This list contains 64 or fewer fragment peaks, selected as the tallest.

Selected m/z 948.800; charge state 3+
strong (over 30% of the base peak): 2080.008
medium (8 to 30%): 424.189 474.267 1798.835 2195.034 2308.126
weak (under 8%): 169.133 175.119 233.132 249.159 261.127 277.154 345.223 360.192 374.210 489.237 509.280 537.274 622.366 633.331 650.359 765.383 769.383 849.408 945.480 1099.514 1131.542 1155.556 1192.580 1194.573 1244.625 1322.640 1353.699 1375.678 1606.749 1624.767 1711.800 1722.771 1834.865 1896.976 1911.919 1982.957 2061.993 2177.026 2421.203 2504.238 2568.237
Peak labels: 175.12 = y1; 345.22 = y3; 474.27 = y4; 849.41 = y7; 1624.77 = y15; 1711.80 = y16; 1798.84 = y17; 1911.92 = y18; 1982.96 = y19; 2080.01 = y20; 2195.03 = y21; 2308.13 = y22; 2421.20 = y23; 2568.24 = y24; 277.15 = b2; 424.19 = b3; 537.27 = b4; 650.36 = b5; 765.38 = b6; 1606.75 = y15-H2O; 2061.99 = y20-H2O; 2177.03 = y21-H2O; 2504.24 = y24-CH4SO; 360.19 = b3-CH4SO; 249.16 = a2; 509.28 = a4; 622.37 = a5; 233.13 = internal IM[Oxidation]-CO; 261.13 = internal IM[Oxidation]; 374.21 = internal IM[Oxidation]I; 489.24 = internal M[Oxidation]ILD
Call: YIM[Oxidation]ILDPAISSSGPAGSYRPYDEGLR (confidence 99%)
Modified residues: oxidation on M3 | Molecular formula: C126H194N32O41S | Theoretical neutral mass: 2843.3800 Da | Cleavages seen: 14 of 25 | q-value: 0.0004 | Precursor neutral mass: 2843.378 Da | Order not fixed by the main ion series: Y1-I2, S12-R19, P20-D22, G24-L25

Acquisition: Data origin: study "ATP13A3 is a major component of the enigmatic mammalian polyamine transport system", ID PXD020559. Origin (species): Cricetulus griseus. Conditions of this sample: strain: CHO cells; material: cells; extract: membrane fraction. Digest: trypsin. Spectra were acquired on Q Exactive HF. Fragment m/z values are singly charged equivalents where a charge could be assigned, and as recorded otherwise.